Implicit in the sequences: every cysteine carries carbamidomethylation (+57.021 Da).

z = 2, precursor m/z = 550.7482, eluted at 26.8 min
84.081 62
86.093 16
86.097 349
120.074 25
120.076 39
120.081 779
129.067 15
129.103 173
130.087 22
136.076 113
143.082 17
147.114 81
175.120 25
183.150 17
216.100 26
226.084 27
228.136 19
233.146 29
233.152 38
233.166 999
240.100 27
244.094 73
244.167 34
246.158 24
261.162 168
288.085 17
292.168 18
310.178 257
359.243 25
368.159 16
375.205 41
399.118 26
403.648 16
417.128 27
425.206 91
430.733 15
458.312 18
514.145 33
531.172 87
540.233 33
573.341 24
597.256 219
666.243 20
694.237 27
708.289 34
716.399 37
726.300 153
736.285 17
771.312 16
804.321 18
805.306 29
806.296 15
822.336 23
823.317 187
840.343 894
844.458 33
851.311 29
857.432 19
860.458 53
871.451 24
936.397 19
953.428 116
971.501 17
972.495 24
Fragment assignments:
147.114,y1
310.178,y2
425.206,y3
540.233,y4
597.256,y5
726.300,y6
840.343,y7
953.428,y8
261.162,b2
375.205,b3
129.103,y1-H2O
130.087,y1-NH3
292.168,y2-H2O
708.289,y6-H2O
822.336,y7-H2O
823.317,y7-NH3
936.397,y8-NH3
233.166,a2
216.100,int NE-CO
226.084,int NE-H2O
228.136,int IN
244.094,int NE
288.085,int GDD
417.128,int EGDD
84.081,immonium K-NH3
86.097,immonium L/I
120.081,immonium F
136.076,immonium Y
Match: FINEGDDYK
ID confidence: 0.99
Also possible: -
Modified residues: none; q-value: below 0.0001; Residues the ladder does not order: none

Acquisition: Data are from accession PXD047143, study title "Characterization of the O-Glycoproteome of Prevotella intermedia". This sample is of Prevotella intermedia ATCC 25611 = DSM 20706 origin. Sample conditions: strain: ATCC 25611. The digestion used trypsin. Spectra were acquired on Orbitrap Fusion Lumos.